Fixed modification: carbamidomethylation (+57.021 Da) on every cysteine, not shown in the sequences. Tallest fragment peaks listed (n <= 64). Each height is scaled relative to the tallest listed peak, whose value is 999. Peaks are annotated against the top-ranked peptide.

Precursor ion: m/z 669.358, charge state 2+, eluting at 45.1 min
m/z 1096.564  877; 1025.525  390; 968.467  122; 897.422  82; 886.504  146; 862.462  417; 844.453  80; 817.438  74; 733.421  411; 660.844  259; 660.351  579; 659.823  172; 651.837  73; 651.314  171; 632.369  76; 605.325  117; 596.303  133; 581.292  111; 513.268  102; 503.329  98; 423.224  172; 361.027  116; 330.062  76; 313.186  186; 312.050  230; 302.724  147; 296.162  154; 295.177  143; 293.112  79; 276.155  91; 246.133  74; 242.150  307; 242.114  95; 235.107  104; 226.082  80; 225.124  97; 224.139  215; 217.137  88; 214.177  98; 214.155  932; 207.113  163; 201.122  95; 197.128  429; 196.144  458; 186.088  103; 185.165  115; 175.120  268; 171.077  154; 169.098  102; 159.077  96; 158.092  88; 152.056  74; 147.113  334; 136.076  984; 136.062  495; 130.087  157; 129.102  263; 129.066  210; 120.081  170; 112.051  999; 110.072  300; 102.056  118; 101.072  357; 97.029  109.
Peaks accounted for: 147.113 = y1 | 503.329 = y4 | 632.369 = y5 | 733.421 = y6 | 862.462 = y7 | 1025.525 = y8 | 513.268 = y8++ | 1096.564 = y9 | 605.325 = y10++ | 242.150 = b2 | 313.186 = b3 | 596.303 = b10++ | 129.102 = y1-H2O | 130.087 = y1-NH3 | 844.453 = y7-H2O | 423.224 = y7-NH3++ | 224.139 = b2-H2O | 225.124 = b2-NH3 | 295.177 = b3-H2O | 296.162 = b3-NH3 | 101.072 = a1 | 214.155 = a2 | 660.351 = parent-H2O++ | 660.844 = parent-NH3++ | 201.122 = int. SL | 207.113 = int. AY-CO | 235.107 = int. AY | 293.112 = int. YE | 102.056 = Imm-E | 136.076 = Imm-Y
Peptide matches:
1) QIAYETESLRK	very strong, 99%
Mods: none; Matched intensity: 57%; Backbone bonds with an ion: 8 of 10; Precursor neutral mass: 1336.701 Da; Order not shown by the fragments: S8-R10

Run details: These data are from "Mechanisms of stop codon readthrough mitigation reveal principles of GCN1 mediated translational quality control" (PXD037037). Species in the dataset: Caenorhabditis elegans and Homo sapiens. The proteins underwent trypsin digestion. Fragmentation by HCD; spectra measured on Q Exactive HF.